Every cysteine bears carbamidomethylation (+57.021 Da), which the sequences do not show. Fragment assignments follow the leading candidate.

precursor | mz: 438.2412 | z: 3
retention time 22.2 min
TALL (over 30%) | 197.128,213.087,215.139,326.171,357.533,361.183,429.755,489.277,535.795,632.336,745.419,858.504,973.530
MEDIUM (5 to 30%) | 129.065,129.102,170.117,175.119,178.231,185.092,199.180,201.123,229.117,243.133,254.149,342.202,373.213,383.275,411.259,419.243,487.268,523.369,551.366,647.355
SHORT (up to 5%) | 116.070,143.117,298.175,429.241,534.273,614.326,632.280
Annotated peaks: y1+ (175.119), y3+ (361.183), y4+ (489.277), y5+ (632.336), y6+ (745.419), y6++ (373.213), y7+ (858.504), y7++ (429.755), y8+ (973.530), y8++ (487.268), y9++ (535.795), y9+++ (357.533), b2+ (243.133), y5-H2O+ (614.326), a2+ (215.139), int PD-CO (185.092), int DL-CO (201.123), int PD (213.087), int DL (229.117), int IPD (326.171), int DLL (342.202)
Putative peptide: EIPDLLE[+14.0157]KGER
Confidence: 0.90
Bond coverage: 8 of 10; Precursor neutral mass: 1311.702 Da; Order not shown by the fragments: E1-I2, G9-E10

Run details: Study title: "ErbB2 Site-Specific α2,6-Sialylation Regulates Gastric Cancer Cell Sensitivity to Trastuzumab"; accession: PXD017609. Taxon: Homo sapiens. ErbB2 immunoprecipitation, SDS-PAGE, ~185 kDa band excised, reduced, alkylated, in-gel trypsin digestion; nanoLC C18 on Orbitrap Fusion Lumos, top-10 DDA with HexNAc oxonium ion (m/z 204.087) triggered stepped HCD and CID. Recorded for this sample: material: ErbB2 immunoprecipitate, gel band. Proteolysis: trypsin. Precursors were fragmented using HCD.